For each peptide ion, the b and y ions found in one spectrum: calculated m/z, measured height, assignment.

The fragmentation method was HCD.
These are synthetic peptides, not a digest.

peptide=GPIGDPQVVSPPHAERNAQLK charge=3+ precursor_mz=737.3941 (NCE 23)
147.113 2 y1
155.081 12 b2
268.166 12 b3
325.187 8 b4
440.214 43 b5
630.844 8 y11++
674.360 14 y12++
723.894 11 y13++
773.428 4 y14++
837.458 5 y15++
885.984 100 y16++
943.498 7 y17++
972.008 46 y18++
1028.550 8 y19++
1260.681 3 y11

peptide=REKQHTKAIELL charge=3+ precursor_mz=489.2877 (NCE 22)
132.102 25 y1
245.186 13 y2
340.185 3 b5++
374.229 1 y3
390.709 2 b6++
414.246 1 b3
454.757 1 b7++
462.779 1 y8++
490.275 2 b8++
542.305 1 b4
546.817 14 b9++
611.339 55 b10++
667.881 100 b11++
686.445 1 y6
787.492 1 y7

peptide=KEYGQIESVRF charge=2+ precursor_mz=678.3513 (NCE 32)
166.086 10 y1
258.145 13 b2
322.187 4 y2
421.208 12 b3
421.256 1 y3
478.230 3 b4
508.288 24 y4
595.812 6 b10++
606.288 5 b5
637.330 32 y5
719.372 5 b6
750.414 35 y6
848.415 3 b7
878.473 16 y7
935.495 68 y8
1034.515 3 b9
1098.558 100 y9
1227.600 45 y10

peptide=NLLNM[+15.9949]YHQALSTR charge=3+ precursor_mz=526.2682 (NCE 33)
175.119 12 y1
228.134 58 b2
238.645 1 y4++
276.167 5 y2
341.218 16 b3
363.199 28 y3
406.722 21 y7++
455.261 1 b4
476.283 19 y4
488.254 17 y8++
547.320 37 y5
561.772 24 y9++
618.793 79 y10++
675.335 100 y11++
731.877 5 y12++
812.437 34 y7
975.501 16 y8
1122.536 2 y9
1236.579 1 y10

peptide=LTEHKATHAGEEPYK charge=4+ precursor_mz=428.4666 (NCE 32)
147.113 38 y1
215.139 6 b2
306.831 2 b8+++
310.176 16 y2
392.532 2 b11+++
407.229 48 y3
410.875 2 y11+++
435.546 3 b12+++
456.562 56 y12+++
459.743 6 b8++
465.719 14 y8++
495.262 2 b9++
499.576 7 y13+++
516.243 7 y9++
533.258 100 y14+++
536.271 11 y4
551.762 13 y10++
588.294 13 b11++
615.809 30 y11++
652.815 17 b12++
665.314 6 y5
684.339 29 y12++
701.341 2 b13++
722.336 43 y6
748.860 2 y13++
793.373 39 y7
930.432 3 y8
1031.479 1 y9
1102.516 5 y10

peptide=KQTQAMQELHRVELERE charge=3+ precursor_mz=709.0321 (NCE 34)
148.060 4 y1
257.161 10 b2
304.162 10 y2
358.208 3 b3
433.204 2 y3
465.754 2 y7++
534.283 3 y8++
546.288 10 y4
590.825 15 y9++
655.347 7 y10++
675.331 4 y5
676.349 2 b11++
719.376 9 y11++
774.399 7 y6
784.896 17 y12++
790.404 2 b13++
820.415 35 y13++
846.946 1 b14++
884.444 21 y14++
934.968 100 y15++
998.997 36 y16++

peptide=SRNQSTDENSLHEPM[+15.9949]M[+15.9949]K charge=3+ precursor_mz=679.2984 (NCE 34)
147.113 30 y1
244.140 11 b2
294.148 20 y2
358.183 13 b3
402.673 24 y6++
486.242 15 b4
538.236 66 y4
560.237 42 b10++
573.274 27 b5
667.279 17 y5
674.322 17 b6
685.308 41 b12++
749.829 72 b13++
789.349 100 b7
798.356 27 b14++
804.338 32 y6
839.856 16 y14++
871.874 17 b15++
917.422 8 y7
918.391 55 b8
1032.434 30 b9
1119.466 49 b10
1232.550 65 b11
1498.652 12 b13